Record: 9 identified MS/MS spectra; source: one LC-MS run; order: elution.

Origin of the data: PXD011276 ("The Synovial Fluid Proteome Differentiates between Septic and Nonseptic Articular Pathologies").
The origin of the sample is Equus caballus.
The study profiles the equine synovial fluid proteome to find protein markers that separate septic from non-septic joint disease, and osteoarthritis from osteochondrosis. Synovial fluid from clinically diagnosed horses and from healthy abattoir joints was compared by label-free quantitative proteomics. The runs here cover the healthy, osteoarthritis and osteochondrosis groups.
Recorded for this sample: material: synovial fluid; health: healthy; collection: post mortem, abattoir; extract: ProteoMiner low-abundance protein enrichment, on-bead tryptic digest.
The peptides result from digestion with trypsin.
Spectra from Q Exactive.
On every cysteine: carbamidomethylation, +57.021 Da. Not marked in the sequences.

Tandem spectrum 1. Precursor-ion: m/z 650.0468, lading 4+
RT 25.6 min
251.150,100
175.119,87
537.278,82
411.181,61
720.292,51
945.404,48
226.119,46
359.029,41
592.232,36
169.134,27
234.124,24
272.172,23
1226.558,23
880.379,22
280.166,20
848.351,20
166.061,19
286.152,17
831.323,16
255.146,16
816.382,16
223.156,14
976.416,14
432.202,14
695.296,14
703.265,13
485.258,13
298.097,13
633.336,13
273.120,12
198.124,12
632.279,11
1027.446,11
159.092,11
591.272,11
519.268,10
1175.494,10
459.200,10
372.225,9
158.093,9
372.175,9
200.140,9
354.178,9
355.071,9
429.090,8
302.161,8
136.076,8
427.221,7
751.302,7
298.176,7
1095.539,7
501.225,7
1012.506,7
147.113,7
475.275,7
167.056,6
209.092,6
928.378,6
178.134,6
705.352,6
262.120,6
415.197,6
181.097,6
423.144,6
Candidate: LHCPPVHCPQPVTEPQQCCPR
Reliability: 99%
Next best: none in contention
Precursor mass error: +1.0 ppm
Fragment matches:
251.150,100 <b2>
175.119,87 <y1>
537.278,82 <none>
411.181,61 <b3>
720.292,51 <y5>
945.404,48 <y7>
226.119,46 <internal PQ>
359.029,41 <none>
592.232,36 <y4>
169.134,27 <none>
234.124,24 <none>
272.172,23 <y2>
1226.558,23 <b10>
880.379,22 <none>
280.166,20 <internal PVT-18>
848.351,20 <y6>
166.061,19 <none>
286.152,17 <none>
831.323,16 <y6-17>
255.146,16 <y2-17>
816.382,16 <none>
223.156,14 <a2>
976.416,14 <none>
432.202,14 <y3>
695.296,14 <none>
703.265,13 <y5-17>
485.258,13 <none>
298.097,13 <internal HC>
633.336,13 <none>
273.120,12 <none>
198.124,12 <internal PQ-28>
632.279,11 <none>
1027.446,11 <none>
159.092,11 <none>
591.272,11 <internal PPVHC>
519.268,10 <none>
1175.494,10 <y9>
459.200,10 <none>
372.225,9 <none>
158.093,9 <y1-17>
372.175,9 <none>
200.140,9 <none>
354.178,9 <internal PQQ>
355.071,9 <none>
429.090,8 <none>
302.161,8 <none>
136.076,8 <none>
427.221,7 <internal PVTE>
751.302,7 <none>
298.176,7 <internal PVT>
1095.539,7 <none>
501.225,7 <b8(2+)>
1012.506,7 <none>
147.113,7 <none>
475.275,7 <none>
167.056,6 <none>
209.092,6 <none>
928.378,6 <y7-17>
178.134,6 <none>
705.352,6 <none>
262.120,6 <none>
415.197,6 <none>
181.097,6 <none>
423.144,6 <none>

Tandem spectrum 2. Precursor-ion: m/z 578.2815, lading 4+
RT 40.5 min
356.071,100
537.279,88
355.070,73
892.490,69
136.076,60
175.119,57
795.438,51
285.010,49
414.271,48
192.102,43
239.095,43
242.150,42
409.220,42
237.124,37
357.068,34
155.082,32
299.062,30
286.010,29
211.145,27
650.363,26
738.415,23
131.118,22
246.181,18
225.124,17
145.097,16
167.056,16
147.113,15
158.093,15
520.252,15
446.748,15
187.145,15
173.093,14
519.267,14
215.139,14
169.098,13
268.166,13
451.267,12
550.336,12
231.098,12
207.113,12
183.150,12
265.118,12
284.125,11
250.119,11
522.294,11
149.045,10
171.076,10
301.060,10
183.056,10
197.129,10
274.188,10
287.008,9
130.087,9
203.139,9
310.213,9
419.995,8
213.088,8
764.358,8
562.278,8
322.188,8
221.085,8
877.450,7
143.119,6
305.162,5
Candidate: LQEEMVQREEAESTLQSFR
Reliability: 90%
Next best: none in contention
Precursor mass error: +0.5 ppm
Fragment matches:
356.071,100 <none>
537.279,88 <y4>
355.070,73 <none>
892.490,69 <none>
136.076,60 <none>
175.119,57 <y1>
795.438,51 <none>
285.010,49 <none>
414.271,48 <none>
192.102,43 <none>
239.095,43 <none>
242.150,42 <b2>
409.220,42 <y3>
237.124,37 <none>
357.068,34 <none>
155.082,32 <none>
299.062,30 <none>
286.010,29 <none>
211.145,27 <none>
650.363,26 <y5>
738.415,23 <none>
131.118,22 <none>
246.181,18 <none>
225.124,17 <b2-17>
145.097,16 <none>
167.056,16 <none>
147.113,15 <none>
158.093,15 <y1-17>
520.252,15 <y4-17>
446.748,15 <none>
187.145,15 <none>
173.093,14 <none>
519.267,14 <y4-18>
215.139,14 <none>
169.098,13 <none>
268.166,13 <none>
451.267,12 <none>
550.336,12 <none>
231.098,12 <none>
207.113,12 <none>
183.150,12 <none>
265.118,12 <none>
284.125,11 <none>
250.119,11 <none>
522.294,11 <none>
149.045,10 <none>
171.076,10 <none>
301.060,10 <none>
183.056,10 <none>
197.129,10 <none>
274.188,10 <none>
287.008,9 <none>
130.087,9 <none>
203.139,9 <none>
310.213,9 <none>
419.995,8 <none>
213.088,8 <none>
764.358,8 <none>
562.278,8 <none>
322.188,8 <y2>
221.085,8 <none>
877.450,7 <none>
143.119,6 <none>
305.162,5 <y2-17>

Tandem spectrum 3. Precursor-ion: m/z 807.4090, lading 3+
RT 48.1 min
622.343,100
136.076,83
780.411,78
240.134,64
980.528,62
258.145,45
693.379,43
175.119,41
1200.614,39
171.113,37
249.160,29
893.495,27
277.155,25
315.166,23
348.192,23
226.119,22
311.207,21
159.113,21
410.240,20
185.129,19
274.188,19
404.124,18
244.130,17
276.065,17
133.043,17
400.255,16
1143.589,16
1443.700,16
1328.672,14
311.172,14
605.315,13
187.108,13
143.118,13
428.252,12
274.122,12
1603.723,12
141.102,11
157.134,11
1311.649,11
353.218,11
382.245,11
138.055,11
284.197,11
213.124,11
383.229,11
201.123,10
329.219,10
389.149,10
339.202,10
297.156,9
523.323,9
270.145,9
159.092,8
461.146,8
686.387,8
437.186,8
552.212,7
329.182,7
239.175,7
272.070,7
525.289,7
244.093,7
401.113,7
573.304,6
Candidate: LGSVALYLCDQGYSLSAPNHVR
Reliability: 99%
Next best: none in contention
Precursor mass error: +4.0 ppm
Fragment matches:
622.343,100 <y5>
136.076,83 <Y immonium>
780.411,78 <y7>
240.134,64 <b3-18>
980.528,62 <y9>
258.145,45 <b3>
693.379,43 <y6>
175.119,41 <y1>
1200.614,39 <y11>
171.113,37 <b2>
249.160,29 <internal LY-28>
893.495,27 <y8>
277.155,25 <internal LY>
315.166,23 <internal GSVA>
348.192,23 <internal ALY>
226.119,22 <internal GSV-18>
311.207,21 <none>
159.113,21 <internal SV-28>
410.240,20 <b5-18>
185.129,19 <internal AL>
274.188,19 <y2>
404.124,18 <internal CDQ>
244.130,17 <internal GSV>
276.065,17 <internal CD>
133.043,17 <C(cam) immonium>
400.255,16 <a5>
1143.589,16 <y10>
1443.700,16 <y13>
1328.672,14 <y12>
311.172,14 <none>
605.315,13 <y5-17>
187.108,13 <internal SV>
143.118,13 <a2>
428.252,12 <b5>
274.122,12 <internal LC>
1603.723,12 <y14>
141.102,11 <none>
157.134,11 <internal AL-28>
1311.649,11 <y12-17>
353.218,11 <none>
382.245,11 <none>
138.055,11 <none>
284.197,11 <internal VAL>
213.124,11 <none>
383.229,11 <none>
201.123,10 <internal SL>
329.219,10 <none>
389.149,10 <internal LCD>
339.202,10 <b4-18>
297.156,9 <none>
523.323,9 <b6-18>
270.145,9 <none>
159.092,8 <none>
461.146,8 <internal CDQG>
686.387,8 <b7-18>
437.186,8 <internal YLC>
552.212,7 <internal YLCD>
329.182,7 <none>
239.175,7 <none>
272.070,7 <none>
525.289,7 <y4>
244.093,7 <internal DQ>
401.113,7 <none>
573.304,6 <none>

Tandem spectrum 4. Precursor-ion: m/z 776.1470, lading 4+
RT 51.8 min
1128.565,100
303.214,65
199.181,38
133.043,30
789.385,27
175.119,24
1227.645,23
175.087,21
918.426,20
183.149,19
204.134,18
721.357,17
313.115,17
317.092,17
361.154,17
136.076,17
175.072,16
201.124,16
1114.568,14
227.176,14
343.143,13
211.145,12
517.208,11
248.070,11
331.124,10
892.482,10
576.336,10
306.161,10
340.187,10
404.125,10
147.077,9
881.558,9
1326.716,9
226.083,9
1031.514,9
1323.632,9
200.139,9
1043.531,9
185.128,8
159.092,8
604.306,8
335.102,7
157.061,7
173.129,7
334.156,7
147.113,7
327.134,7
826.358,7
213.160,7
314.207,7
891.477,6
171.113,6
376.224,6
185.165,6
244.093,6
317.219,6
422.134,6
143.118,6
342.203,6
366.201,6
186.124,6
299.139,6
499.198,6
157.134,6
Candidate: SSCSLIAFNSDRPGVLGIVPLEGQGEDKR
Reliability: 90%
Next best: none in contention
Precursor mass error: -0.7 ppm
Fragment matches:
1128.565,100 <y10>
303.214,65 <y2>
199.181,38 <internal LI-28>
133.043,30 <C(cam) immonium>
789.385,27 <y7>
175.119,24 <y1>
1227.645,23 <none>
175.087,21 <none>
918.426,20 <y8>
183.149,19 <internal PL-28>
204.134,18 <none>
721.357,17 <none>
313.115,17 <none>
317.092,17 <b3-18>
361.154,17 <internal CSL>
136.076,17 <none>
175.072,16 <b2>
201.124,16 <internal SL>
1114.568,14 <none>
227.176,14 <internal LI>
343.143,13 <internal CSL-18>
211.145,12 <internal PL>
517.208,11 <b5-18>
248.070,11 <internal SC>
331.124,10 <none>
892.482,10 <none>
576.336,10 <none>
306.161,10 <none>
340.187,10 <internal PLE>
404.125,10 <b4-18>
147.077,9 <a2>
881.558,9 <none>
1326.716,9 <none>
226.083,9 <none>
1031.514,9 <y9>
1323.632,9 <none>
200.139,9 <none>
1043.531,9 <none>
185.128,8 <internal IA>
159.092,8 <none>
604.306,8 <y5>
335.102,7 <b3>
157.061,7 <b2-18>
173.129,7 <internal SL-28>
334.156,7 <none>
147.113,7 <none>
327.134,7 <none>
826.358,7 <none>
213.160,7 <internal VL>
314.207,7 <internal SLI>
891.477,6 <none>
171.113,6 <internal LG>
376.224,6 <none>
185.165,6 <internal VL-28>
244.093,6 <none>
317.219,6 <none>
422.134,6 <b4>
143.118,6 <internal LG-28>
342.203,6 <none>
366.201,6 <none>
186.124,6 <none>
299.139,6 <none>
499.198,6 <none>
157.134,6 <internal IA-28>

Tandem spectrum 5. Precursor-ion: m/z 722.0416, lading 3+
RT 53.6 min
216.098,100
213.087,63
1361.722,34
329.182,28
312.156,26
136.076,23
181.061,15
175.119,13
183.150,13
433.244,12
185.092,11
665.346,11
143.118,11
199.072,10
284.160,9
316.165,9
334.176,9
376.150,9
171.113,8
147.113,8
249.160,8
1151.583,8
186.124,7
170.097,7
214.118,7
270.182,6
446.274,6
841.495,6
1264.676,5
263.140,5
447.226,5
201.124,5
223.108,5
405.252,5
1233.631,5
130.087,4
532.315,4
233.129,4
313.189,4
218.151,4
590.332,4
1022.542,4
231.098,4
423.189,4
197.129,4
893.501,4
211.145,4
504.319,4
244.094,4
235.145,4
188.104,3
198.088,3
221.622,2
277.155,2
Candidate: SQLYPDVPIEEFRPFQAK
Reliability: 99%
Next best: none in contention
Precursor mass error: +1.3 ppm
Fragment matches:
216.098,100 <b2>
213.087,63 <internal PD>
1361.722,34 <y11>
329.182,28 <b3>
312.156,26 <b3-17>
136.076,23 <Y immonium>
181.061,15 <none>
175.119,13 <none>
183.150,13 <internal PI-28>
433.244,12 <none>
185.092,11 <internal PD-28>
665.346,11 <none>
143.118,11 <none>
199.072,10 <b2-17>
284.160,9 <none>
316.165,9 <none>
334.176,9 <none>
376.150,9 <internal YPD>
171.113,8 <none>
147.113,8 <y1>
249.160,8 <internal LY-28>
1151.583,8 <y9>
186.124,7 <none>
170.097,7 <none>
214.118,7 <none>
270.182,6 <none>
446.274,6 <none>
841.495,6 <none>
1264.676,5 <y10>
263.140,5 <none>
447.226,5 <none>
201.124,5 <y2-17>
223.108,5 <none>
405.252,5 <none>
1233.631,5 <none>
130.087,4 <y1-17>
532.315,4 <none>
233.129,4 <none>
313.189,4 <none>
218.151,4 <y2>
590.332,4 <y5>
1022.542,4 <y8>
231.098,4 <none>
423.189,4 <none>
197.129,4 <internal VP>
893.501,4 <y7>
211.145,4 <internal PI>
504.319,4 <none>
244.094,4 <none>
235.145,4 <none>
188.104,3 <a2>
198.088,3 <b2-18>
221.622,2 <none>
277.155,2 <internal LY>

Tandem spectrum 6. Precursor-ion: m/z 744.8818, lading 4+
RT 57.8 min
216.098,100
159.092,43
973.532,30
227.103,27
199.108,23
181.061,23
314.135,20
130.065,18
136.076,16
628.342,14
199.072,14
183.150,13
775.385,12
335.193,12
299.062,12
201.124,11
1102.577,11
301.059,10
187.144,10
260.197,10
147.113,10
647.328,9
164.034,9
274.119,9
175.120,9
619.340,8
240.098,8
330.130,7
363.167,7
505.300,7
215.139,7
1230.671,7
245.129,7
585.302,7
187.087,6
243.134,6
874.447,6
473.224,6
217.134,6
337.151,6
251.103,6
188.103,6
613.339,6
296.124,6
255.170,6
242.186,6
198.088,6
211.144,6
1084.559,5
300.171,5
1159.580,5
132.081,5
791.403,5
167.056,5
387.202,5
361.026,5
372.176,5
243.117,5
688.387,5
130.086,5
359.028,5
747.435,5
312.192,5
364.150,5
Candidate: SQFPESWLWTIEELKEPEKNGISTK
Reliability: 90%
Next best: none in contention
Precursor mass error: +2.2 ppm
Fragment matches:
216.098,100 <b2>
159.092,43 <none>
973.532,30 <y9>
227.103,27 <none>
199.108,23 <none>
181.061,23 <none>
314.135,20 <internal PES>
130.065,18 <none>
136.076,16 <none>
628.342,14 <none>
199.072,14 <b2-17>
183.150,13 <none>
775.385,12 <none>
335.193,12 <y3>
299.062,12 <none>
201.124,11 <none>
1102.577,11 <y10>
301.059,10 <none>
187.144,10 <none>
260.197,10 <none>
147.113,10 <y1>
647.328,9 <none>
164.034,9 <none>
274.119,9 <none>
175.120,9 <none>
619.340,8 <y6>
240.098,8 <none>
330.130,7 <none>
363.167,7 <b3>
505.300,7 <y5>
215.139,7 <none>
1230.671,7 <y11>
245.129,7 <none>
585.302,7 <none>
187.087,6 <none>
243.134,6 <none>
874.447,6 <none>
473.224,6 <internal TIEE>
217.134,6 <none>
337.151,6 <none>
251.103,6 <none>
188.103,6 <a2>
613.339,6 <none>
296.124,6 <internal PES-18>
255.170,6 <none>
242.186,6 <none>
198.088,6 <b2-18>
211.144,6 <none>
1084.559,5 <y10-18>
300.171,5 <none>
1159.580,5 <none>
132.081,5 <none>
791.403,5 <none>
167.056,5 <none>
387.202,5 <internal SWL>
361.026,5 <none>
372.176,5 <internal IEE>
243.117,5 <none>
688.387,5 <none>
130.086,5 <y1-17>
359.028,5 <none>
747.435,5 <y7>
312.192,5 <none>
364.150,5 <none>

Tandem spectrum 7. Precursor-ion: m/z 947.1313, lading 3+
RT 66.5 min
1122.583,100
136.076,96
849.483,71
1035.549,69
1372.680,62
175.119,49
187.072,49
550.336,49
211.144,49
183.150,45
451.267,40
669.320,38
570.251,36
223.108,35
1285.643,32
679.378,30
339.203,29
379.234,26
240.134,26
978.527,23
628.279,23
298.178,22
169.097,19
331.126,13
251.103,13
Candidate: GSGEPAAVCEISPLVSYSGEGLEVYLR
Reliability: 99%
Next best: none in contention
Precursor mass error: -0.9 ppm
Fragment matches:
1122.583,100 <y10>
136.076,96 <Y immonium>
849.483,71 <y7>
1035.549,69 <y9>
1372.680,62 <y12>
175.119,49 <y1>
187.072,49 <internal GE>
550.336,49 <y4>
211.144,49 <internal PL>
183.150,45 <internal PL-28>
451.267,40 <y3>
669.320,38 <b8>
570.251,36 <b7>
223.108,35 <internal SY-28>
1285.643,32 <y11>
679.378,30 <y5>
339.203,29 <internal PAAV>
379.234,26 <none>
240.134,26 <internal PAA>
978.527,23 <y8>
628.279,23 <internal PAAVCE>
298.178,22 <internal ISP>
169.097,19 <internal PA>
331.126,13 <b4>
251.103,13 <internal SY>

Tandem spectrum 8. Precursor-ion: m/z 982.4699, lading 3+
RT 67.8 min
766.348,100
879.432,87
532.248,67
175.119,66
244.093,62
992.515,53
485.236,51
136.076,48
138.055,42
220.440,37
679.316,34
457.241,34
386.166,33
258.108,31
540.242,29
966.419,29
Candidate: AADQVPAQDQPEAEFQEVIISFGGNER
Reliability: 90%
Next best: none in contention
Precursor mass error: +1.3 ppm
Fragment matches:
766.348,100 <y7>
879.432,87 <y8>
532.248,67 <y5>
175.119,66 <y1>
244.093,62 <internal DQ>
992.515,53 <y9>
485.236,51 <b5>
136.076,48 <none>
138.055,42 <none>
220.440,37 <none>
679.316,34 <y6>
457.241,34 <a5>
386.166,33 <b4>
258.108,31 <b3>
540.242,29 <internal PAQDQ>
966.419,29 <none>

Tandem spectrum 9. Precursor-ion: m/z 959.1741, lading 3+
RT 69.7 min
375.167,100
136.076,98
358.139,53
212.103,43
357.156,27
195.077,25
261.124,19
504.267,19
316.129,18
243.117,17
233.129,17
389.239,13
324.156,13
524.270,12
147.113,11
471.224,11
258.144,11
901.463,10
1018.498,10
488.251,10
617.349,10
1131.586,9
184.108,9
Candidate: NPYLPPETVTYLKDILTANDIDIEK
Reliability: 90%
Next best: none in contention
Precursor mass error: +3.5 ppm
Fragment matches:
375.167,100 <b3>
136.076,98 <Y immonium>
358.139,53 <b3-17>
212.103,43 <b2>
357.156,27 <b3-18>
195.077,25 <b2-17>
261.124,19 <internal PY>
504.267,19 <y4>
316.129,18 <none>
243.117,17 <none>
233.129,17 <internal PY-28>
389.239,13 <y3>
324.156,13 <internal PPE>
524.270,12 <internal PPETV>
147.113,11 <y1>
471.224,11 <b4-17>
258.144,11 <y2-18>
901.463,10 <none>
1018.498,10 <y9>
488.251,10 <b4>
617.349,10 <y5>
1131.586,9 <y10>
184.108,9 <a2>